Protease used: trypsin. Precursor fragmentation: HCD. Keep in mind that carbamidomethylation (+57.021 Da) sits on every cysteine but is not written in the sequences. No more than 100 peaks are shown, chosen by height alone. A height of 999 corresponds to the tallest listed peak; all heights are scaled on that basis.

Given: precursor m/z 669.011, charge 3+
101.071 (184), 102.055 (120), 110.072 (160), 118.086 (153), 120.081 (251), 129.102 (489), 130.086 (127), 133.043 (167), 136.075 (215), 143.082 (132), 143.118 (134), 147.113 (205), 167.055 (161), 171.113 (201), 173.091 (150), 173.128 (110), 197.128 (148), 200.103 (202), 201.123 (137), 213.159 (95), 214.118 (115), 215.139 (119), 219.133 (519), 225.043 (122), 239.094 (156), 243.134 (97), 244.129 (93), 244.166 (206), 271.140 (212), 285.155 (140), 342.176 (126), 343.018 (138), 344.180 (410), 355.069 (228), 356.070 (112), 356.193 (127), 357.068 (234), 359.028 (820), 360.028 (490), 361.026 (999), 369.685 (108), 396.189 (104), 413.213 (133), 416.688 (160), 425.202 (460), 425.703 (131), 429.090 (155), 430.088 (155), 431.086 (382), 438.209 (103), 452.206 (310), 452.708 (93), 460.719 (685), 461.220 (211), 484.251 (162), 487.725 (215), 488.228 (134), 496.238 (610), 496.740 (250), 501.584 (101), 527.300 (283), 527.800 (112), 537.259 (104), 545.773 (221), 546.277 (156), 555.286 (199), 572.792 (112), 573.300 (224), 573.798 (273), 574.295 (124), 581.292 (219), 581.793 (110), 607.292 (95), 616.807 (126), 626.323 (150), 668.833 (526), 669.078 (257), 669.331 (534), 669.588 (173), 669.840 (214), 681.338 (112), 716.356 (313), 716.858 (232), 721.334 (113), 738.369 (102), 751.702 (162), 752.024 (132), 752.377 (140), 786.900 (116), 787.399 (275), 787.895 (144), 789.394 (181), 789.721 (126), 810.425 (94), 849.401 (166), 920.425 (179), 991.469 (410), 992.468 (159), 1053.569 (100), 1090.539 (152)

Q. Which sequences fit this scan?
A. {"AAQHQANQAAVAAQAAAAAATV": "99%"}

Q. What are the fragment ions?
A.
  101.07 immonium Q
  110.07 immonium H
  118.09 y(1)
  143.08 b(2)
  201.12 y(2)-H2O
  214.12 internal AAA
  219.13 y(2)
  244.13 internal AAT
  271.14 b(3)
  285.16 internal AAAA
  342.18 internal AAQA
  416.69 b(8)-NH3++
  425.20 b(8)++
  425.70 b(8)++ 13C
  452.21 b(9)-NH3++
  452.71 b(9)-NH3++ 13C
  460.72 b(9)++
  461.22 b(9)++ 13C
  487.73 b(10)-NH3++
  488.23 b(10)-NH3++ 13C
  496.24 b(10)++
  496.74 b(10)++ 13C
  537.26 b(11)-NH3++
  545.77 b(11)++
  546.28 b(11)++ 13C
  581.29 b(12)++
  581.79 b(12)++ 13C
  607.29 b(6)
  616.81 b(13)++
  716.36 b(15)++
  716.86 b(15)++ 13C
  721.33 b(7)
  787.40 b(17)++
  787.90 b(17)++ 13C
  849.40 b(8)
  920.43 b(9)
  991.47 b(10)
  992.47 b(10) 13C
  1090.54 b(11)

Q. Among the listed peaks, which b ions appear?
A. b2, b3, b6, b7, b8, b9, b10, b11, b12, b13, b15 and b17.

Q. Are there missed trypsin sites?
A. None.

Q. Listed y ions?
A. y1 and y2.